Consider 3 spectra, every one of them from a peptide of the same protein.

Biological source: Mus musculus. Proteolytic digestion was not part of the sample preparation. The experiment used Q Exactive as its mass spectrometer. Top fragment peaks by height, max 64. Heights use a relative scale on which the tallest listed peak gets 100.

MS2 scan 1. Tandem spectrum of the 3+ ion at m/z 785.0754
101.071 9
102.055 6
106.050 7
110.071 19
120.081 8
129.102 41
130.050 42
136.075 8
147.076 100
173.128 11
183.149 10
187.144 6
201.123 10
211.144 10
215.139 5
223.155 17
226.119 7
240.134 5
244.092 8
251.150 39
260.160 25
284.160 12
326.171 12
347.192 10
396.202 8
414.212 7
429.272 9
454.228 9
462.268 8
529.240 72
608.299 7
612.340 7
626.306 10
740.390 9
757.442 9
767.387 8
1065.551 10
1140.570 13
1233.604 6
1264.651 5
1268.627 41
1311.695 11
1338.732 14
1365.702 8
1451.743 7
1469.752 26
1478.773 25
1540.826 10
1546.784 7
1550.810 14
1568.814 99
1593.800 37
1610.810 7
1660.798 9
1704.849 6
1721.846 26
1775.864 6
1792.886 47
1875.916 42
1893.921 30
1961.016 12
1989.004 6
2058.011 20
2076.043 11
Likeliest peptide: HLYDPKLGTDQPLDQATISLQ, 99%
Fragment matches: 147.076 y1, 260.160 y2, 347.192 y3, 251.150 b2, 414.212 b3, 529.240 b4, 1140.570 b10, 1268.627 b11, 1478.773 b13, 1593.800 b14, 1721.846 b15, 1792.886 b16, 1893.921 b17, 130.050 y1-NH3, 396.202 b3-H2O, 626.306 b11-NH3++, 1775.864 b16-NH3, 1875.916 b17-H2O, 1989.004 b18-H2O, 2076.043 b19-H2O, 223.155 a2, 173.128 int IS-CO, 183.149 int PL-CO, 187.144 int TI-CO, 201.123 int IS, 211.144 int PL, 215.139 int TI, 226.119 int QP, 244.092 int DQ, 326.171 int PLD, 454.228 int DQPL, 101.071 immonium Q, 110.071 immonium H, 136.075 immonium Y

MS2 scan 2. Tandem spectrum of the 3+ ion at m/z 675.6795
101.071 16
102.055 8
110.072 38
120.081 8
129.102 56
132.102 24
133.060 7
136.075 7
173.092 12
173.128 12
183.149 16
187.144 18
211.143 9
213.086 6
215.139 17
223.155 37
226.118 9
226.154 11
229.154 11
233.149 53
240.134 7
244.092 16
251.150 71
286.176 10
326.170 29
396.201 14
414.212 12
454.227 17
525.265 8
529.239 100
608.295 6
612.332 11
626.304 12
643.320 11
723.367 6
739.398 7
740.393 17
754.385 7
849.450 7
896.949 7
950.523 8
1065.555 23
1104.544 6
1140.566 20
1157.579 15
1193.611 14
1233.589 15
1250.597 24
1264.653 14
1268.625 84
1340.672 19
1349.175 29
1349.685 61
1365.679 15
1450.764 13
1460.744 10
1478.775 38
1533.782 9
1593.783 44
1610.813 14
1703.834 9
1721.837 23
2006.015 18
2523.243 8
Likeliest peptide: HLYDPKLGTDQPLDQATI, 99%
Fragment matches: 132.102 y1, 233.149 y2, 251.150 b2, 414.212 b3, 529.239 b4, 754.385 b6, 1140.566 b10, 1268.625 b11, 1365.679 b12, 1593.783 b14, 1721.837 b15, 896.949 b16++, 215.139 y2-H2O, 286.176 y3-H2O, 739.398 y7-H2O, 396.201 b3-H2O, 1460.744 b13-H2O, 1703.834 b15-H2O, 223.155 a2, 173.092 int AT, 183.149 int PL-CO, 211.143 int PL, 213.086 int DP, 226.118 int QP, 226.154 int PK, 244.092 int DQ, 326.170 int PLD, 454.227 int DQPL, 525.265 int PLDQA, 612.332 int PKLGTD, 101.071 immonium Q, 110.072 immonium H, 136.075 immonium Y

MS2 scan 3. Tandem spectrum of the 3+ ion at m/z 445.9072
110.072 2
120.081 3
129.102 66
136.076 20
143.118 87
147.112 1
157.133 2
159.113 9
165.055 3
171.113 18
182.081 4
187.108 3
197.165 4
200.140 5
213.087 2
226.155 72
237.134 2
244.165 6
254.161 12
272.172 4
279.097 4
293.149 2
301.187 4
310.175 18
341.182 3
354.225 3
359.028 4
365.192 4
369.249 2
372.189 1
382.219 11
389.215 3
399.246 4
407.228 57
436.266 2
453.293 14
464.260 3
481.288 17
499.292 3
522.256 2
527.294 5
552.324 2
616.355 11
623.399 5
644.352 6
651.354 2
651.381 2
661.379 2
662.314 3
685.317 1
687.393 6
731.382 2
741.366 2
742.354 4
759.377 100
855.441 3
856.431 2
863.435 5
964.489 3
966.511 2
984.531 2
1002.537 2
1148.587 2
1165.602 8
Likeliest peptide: GLPRQVYDPKY, 99%
Fragment matches: 182.081 y1, 310.175 y2, 407.228 y3, 522.256 y4, 685.317 y5, 1165.602 y9, 171.113 b2, 552.324 b5, 293.149 y2-NH3, 389.215 y3-H2O, 143.118 a2, 341.182 int DPK, 382.219 int PRQ, 481.288 int PRQV, 644.352 int PRQVY, 759.377 int PRQVYD, 136.076 immonium Y

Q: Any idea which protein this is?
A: Calponin-1 (Cnn1, Q08091).

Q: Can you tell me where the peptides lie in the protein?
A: HLYDPKLGTDQPLDQATI (187-204), HLYDPKLGTDQPLDQATISLQ (187-207), GLPRQVYDPKY (262-272).

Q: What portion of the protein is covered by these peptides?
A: The peptides cover 32 of the 297 residues, i.e. 11%.